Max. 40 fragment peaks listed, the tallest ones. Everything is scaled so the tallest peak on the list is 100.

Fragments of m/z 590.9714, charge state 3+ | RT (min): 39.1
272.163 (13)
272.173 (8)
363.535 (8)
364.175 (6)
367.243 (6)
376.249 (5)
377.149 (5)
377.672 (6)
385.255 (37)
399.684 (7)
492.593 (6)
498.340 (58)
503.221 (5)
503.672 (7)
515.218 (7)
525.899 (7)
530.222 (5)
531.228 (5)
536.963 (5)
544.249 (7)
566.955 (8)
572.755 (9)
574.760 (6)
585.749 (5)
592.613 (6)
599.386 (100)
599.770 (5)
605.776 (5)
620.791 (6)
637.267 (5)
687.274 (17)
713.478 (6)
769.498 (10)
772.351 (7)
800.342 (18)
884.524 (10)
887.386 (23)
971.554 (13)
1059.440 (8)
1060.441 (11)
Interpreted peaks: y(2) (272.173), y(3) (385.255), y(4) (498.340), y(5) (599.386), y(7) (769.498), y(8) (884.524), y(9) (971.554), b(6) (687.274), b(7) (800.342), b(8) (887.386), b(10) (1059.440), b(10)^2 (530.222), y(7)-H2O^2 (376.249), int. GLT (272.163), int. DRNE (515.218)
Candidate: GDDRNELSDGLTILPR [very strong]
Modified residues: none; Monoisotopic mass: 1769.8908 Da; Residues the ladder does not order: G1-E6, P15-R16

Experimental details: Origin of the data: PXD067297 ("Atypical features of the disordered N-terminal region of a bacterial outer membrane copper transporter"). The specimen is from Caulobacter vibrioides NA1000. Experimental condition: strain: NA1000; medium: PYE. The enzyme used for digestion was trypsin. Source instrument: timsTOF Pro.